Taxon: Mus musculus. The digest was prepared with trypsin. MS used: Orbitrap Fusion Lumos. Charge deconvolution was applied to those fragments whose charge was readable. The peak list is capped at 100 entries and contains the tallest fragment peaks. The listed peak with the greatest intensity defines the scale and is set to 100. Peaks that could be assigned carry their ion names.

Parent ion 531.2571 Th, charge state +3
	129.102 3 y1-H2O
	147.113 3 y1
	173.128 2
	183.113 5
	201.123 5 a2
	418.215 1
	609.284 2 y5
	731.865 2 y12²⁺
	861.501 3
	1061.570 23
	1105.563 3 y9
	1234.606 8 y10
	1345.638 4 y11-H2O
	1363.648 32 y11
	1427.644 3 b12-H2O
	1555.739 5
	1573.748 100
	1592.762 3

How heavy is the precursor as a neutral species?
1590.749 Da [(m/z − 1.00728) × 3].

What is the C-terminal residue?
Lysine (K).

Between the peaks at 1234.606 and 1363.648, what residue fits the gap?
The two peaks differ by 129.042; this matches glutamate (E), residue mass 129.043.

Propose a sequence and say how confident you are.
EVEERPDKDFAEK (confident)

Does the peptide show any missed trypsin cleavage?
1, namely after K8.

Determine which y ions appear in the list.
y1, y5, y9, y10, y11 and y12.